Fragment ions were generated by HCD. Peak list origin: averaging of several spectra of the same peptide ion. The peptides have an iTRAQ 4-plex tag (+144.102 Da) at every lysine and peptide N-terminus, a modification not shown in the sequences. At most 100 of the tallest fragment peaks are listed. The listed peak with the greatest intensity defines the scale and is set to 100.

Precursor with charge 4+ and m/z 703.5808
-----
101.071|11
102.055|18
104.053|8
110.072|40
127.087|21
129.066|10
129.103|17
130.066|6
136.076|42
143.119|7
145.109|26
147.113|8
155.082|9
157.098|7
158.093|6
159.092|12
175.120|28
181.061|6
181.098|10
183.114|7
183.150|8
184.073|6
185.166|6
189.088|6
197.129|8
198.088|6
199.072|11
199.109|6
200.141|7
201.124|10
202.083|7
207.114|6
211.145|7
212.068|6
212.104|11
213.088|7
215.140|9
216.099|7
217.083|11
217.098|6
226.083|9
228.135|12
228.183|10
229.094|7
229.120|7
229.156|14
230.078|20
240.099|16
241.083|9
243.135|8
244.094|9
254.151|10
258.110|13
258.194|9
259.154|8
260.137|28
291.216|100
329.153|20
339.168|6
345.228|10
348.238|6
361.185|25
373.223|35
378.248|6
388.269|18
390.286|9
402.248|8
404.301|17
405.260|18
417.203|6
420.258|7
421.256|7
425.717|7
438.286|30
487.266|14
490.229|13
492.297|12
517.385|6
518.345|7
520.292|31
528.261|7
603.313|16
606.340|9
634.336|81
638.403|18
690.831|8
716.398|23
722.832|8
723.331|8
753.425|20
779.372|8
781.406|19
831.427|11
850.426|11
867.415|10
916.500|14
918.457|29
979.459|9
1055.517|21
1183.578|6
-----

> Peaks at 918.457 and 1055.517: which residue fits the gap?
The gap equals 137.060 and corresponds to histidine (H), which has a residue mass of 137.059.

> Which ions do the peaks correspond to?
y1+ +R = 175.12; y3+ +GE = 361.19; y3++ = 181.10; y4+ +E = 490.23; y5+ +L = 603.31; y6+ +I = 716.40; y7+ +D = 831.43; y8+ +S = 918.46; y9+ +H = 1055.52; y9++ = 528.26; y10+ +Q = 1183.58; y12++ +NM[+15.9949] = 722.83; y13++ +I = 779.37; b1+ +D = 260.14; b2+ +I = 373.22; b3+ +F = 520.29; b4+ +N = 634.34; b5+ +F = 781.41; y1-NH3+ = 158.09; y12-CH4SO++ = 690.83; b6-H2O+ = 850.43; a2+ = 345.23; a3+ = 492.30; a4+ = 606.34; imm Q = 101.07; imm E = 102.06; imm M = 104.05; imm H = 110.07; intact tag = 145.11; y12++ iso1 = 723.33

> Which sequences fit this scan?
{"DIFNFSEQEINM[+15.9949]QHSDILEGER": "firm"}

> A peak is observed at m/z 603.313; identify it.
That's y5+ at m/z 603.313, in other words the last 5 residues (LEGER), charge 1+.

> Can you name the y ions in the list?
y1, y3, y4, y5, y6, y7, y8, y9, y10, y12 and y13.

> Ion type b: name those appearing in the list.
b1, b2, b3, b4 and b5.